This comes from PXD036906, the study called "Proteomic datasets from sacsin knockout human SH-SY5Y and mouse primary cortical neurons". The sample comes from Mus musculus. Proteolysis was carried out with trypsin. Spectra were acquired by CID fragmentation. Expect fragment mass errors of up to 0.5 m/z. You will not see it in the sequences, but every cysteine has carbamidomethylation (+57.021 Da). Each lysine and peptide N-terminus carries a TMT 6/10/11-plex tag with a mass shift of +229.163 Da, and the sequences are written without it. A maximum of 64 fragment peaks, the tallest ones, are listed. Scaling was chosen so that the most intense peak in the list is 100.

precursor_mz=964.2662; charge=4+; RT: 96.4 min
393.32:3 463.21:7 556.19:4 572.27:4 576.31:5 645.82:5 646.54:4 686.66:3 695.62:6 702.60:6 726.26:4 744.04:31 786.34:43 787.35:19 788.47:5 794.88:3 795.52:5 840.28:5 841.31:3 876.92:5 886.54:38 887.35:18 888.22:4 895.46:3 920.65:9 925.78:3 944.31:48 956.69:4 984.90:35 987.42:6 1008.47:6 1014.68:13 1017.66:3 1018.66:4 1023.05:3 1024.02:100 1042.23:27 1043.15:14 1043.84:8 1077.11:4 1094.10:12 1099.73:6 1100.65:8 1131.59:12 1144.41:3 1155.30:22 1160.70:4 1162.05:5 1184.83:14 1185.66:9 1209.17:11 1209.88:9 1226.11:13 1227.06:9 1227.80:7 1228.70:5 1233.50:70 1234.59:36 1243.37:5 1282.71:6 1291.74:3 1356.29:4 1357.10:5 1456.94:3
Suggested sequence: YYAVNFPMRDGIDDESYGQIFKPIISK
Conf.: 0.99
Calculated mass: 3853.0369 Da | Error: -0.3 ppm | Backbone bonds with an ion: 17 of 26 | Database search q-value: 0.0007 | From protein: Histone deacetylase 2 (Hdac2, P70288) | Position in protein: 222-248 | Neutral mass: 3853.036 Da | Order taken from the database: A3-V4, P7-D10, G11-I12, S16-G18, P23-I24, S26-K27
Explained peaks: 463.21 = y2, 576.31 = y3, 786.34 = y5, 702.60 = y8++, 984.90 = y13++, 1042.23 = y14++, 1099.73 = y15++, 1184.83 = y17++, 1100.65 = y25+++, 393.32 = b1, 556.19 = b2, 726.26 = b4, 840.28 = b5, 987.42 = b6, 744.04 = b10++, 886.54 = b13++, 944.31 = b14++, 1008.47 = b15++, 1162.05 = b18++, 1226.11 = b19++, 1282.71 = b20++, 1356.29 = b21++, 1131.59 = b25+++, 787.35 = y5 isotope, 841.31 = b5 isotope